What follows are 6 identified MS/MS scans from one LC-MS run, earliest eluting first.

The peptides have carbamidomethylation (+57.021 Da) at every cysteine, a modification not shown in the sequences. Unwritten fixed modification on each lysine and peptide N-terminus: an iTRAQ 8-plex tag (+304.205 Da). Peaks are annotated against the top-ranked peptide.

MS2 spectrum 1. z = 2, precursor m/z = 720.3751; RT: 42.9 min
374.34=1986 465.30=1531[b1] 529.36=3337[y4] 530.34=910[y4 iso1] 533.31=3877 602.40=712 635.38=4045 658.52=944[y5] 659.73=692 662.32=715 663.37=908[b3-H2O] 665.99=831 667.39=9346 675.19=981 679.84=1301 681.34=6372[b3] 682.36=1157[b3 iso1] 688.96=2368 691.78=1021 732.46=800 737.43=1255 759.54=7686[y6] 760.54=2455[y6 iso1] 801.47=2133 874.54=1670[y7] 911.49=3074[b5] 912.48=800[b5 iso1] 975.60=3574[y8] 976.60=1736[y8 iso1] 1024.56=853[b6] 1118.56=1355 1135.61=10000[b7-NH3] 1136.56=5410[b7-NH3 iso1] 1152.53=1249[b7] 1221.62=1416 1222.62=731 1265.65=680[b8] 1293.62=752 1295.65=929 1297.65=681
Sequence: CTDTELQLR
Conf.: 99%

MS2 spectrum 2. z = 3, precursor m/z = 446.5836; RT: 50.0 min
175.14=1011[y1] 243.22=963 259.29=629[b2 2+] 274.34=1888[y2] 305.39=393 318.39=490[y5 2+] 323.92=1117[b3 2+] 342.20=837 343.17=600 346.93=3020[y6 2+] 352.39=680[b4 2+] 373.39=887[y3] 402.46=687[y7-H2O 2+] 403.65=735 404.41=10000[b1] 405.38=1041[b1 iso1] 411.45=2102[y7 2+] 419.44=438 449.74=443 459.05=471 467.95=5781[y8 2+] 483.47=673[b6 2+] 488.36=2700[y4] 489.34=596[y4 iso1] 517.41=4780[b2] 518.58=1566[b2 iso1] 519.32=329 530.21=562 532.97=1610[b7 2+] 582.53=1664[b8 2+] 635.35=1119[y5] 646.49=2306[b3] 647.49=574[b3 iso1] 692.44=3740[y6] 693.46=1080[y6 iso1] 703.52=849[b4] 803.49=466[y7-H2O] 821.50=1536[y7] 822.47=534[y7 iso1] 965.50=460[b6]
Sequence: VLEGM[Oxidation]DVVR
Conf.: 99%

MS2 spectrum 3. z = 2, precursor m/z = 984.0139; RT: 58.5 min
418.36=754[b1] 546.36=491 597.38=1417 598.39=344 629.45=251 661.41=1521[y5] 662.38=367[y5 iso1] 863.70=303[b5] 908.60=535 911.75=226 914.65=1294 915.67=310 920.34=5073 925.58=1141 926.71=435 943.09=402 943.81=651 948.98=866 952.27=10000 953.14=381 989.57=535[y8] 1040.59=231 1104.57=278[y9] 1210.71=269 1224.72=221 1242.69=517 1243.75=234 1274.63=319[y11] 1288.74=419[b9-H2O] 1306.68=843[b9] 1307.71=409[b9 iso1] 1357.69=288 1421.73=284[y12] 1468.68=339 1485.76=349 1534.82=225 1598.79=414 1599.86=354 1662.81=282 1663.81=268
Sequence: IQM[Oxidation]GIDQTVPLM[Oxidation]ER
Conf.: 90%

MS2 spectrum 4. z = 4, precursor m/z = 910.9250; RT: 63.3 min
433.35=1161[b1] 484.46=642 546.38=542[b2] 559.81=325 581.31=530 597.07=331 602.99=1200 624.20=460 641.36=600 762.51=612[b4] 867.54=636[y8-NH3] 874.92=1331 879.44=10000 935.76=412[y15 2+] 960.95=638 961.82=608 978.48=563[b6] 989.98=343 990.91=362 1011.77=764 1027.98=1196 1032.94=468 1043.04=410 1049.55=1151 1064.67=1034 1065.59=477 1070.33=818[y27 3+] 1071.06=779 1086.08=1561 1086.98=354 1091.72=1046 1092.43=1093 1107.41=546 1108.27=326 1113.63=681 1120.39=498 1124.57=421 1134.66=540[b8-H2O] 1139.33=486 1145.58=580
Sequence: QLSESESSLEM[Oxidation]DDERYFNEM[Oxidation]SAQGLRPR
Conf.: 90%

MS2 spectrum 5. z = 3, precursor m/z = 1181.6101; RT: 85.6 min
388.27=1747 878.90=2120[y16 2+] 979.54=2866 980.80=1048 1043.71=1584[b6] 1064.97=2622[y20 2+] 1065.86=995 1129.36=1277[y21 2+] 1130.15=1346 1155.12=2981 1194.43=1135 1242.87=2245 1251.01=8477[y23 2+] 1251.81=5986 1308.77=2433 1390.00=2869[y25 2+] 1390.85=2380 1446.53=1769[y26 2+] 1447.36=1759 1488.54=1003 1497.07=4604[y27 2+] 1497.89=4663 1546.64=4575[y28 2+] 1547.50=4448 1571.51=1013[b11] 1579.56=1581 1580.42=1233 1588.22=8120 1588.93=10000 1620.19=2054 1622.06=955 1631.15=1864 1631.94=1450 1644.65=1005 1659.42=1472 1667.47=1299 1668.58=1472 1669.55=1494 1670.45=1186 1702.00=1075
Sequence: M[Oxidation]VTLYDNEEVGSESAQGAQSLLTELILRR
Conf.: 90%

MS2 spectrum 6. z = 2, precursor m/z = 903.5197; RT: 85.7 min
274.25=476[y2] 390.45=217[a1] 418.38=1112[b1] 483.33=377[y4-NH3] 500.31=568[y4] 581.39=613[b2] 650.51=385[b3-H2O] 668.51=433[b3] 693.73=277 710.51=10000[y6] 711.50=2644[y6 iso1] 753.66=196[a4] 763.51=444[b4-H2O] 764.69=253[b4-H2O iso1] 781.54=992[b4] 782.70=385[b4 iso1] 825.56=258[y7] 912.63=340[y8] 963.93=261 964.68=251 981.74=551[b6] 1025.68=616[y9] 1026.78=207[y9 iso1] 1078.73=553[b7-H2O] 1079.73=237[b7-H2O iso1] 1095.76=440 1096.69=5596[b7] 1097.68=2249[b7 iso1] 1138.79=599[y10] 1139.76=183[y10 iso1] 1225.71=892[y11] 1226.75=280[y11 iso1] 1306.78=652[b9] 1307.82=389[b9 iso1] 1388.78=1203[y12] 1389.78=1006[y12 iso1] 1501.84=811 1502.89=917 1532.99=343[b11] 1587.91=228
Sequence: LYSLLSDPIPEVR
Conf.: 99%

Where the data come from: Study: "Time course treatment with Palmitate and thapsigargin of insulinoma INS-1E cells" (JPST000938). The sample originates from Rattus rattus. Experimental condition: material: INS-1E insulinoma cells; strain: INS-1E. Protease used: trypsin. The peptide ions were fragmented by CID; the mass spectrometer was LTQ Orbitrap Velos. The fragment scans are low resolution (about ±0.5 m/z).